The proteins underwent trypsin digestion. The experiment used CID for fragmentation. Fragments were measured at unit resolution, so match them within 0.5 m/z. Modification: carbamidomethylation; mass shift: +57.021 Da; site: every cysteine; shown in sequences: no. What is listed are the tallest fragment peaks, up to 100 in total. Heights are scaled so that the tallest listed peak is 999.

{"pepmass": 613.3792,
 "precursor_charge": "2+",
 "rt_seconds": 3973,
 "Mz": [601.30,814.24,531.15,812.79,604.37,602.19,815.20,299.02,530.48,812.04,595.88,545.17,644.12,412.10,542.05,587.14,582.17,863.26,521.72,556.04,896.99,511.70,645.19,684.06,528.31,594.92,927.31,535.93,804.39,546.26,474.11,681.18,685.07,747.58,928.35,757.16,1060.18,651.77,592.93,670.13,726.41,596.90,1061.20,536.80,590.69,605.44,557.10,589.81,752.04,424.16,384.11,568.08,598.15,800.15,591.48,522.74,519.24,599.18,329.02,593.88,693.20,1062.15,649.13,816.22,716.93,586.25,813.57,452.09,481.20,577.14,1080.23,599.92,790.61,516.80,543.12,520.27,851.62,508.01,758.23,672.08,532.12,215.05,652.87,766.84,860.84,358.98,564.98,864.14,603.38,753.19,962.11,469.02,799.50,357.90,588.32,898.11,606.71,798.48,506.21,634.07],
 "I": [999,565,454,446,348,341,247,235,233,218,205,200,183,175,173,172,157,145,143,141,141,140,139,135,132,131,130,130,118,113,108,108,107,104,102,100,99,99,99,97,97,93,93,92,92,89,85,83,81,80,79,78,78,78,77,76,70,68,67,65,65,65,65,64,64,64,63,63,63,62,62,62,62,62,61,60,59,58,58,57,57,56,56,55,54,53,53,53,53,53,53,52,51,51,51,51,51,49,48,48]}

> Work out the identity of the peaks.
y4 = 474.11, y5 = 545.17, y6 = 644.12, y8 = 814.24, y9 = 927.31, y10++ = 528.31, b3 = 299.02, b4 = 412.10, b6 = 582.17, b7 = 681.18, b5-NH3 = 452.09, a4 = 384.11, parent-H2O++ = 604.37, y8 13C = 815.20

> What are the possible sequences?
LGQIGLVADLVK (confidence 0.99)

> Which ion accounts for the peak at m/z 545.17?
Peak m/z 545.17 -> y5: the last 5 residues (ADLVK), charge 1+.

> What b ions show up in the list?
b3, b4, b6 and b7.

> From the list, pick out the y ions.
y4, y5, y6, y8, y9 and y10.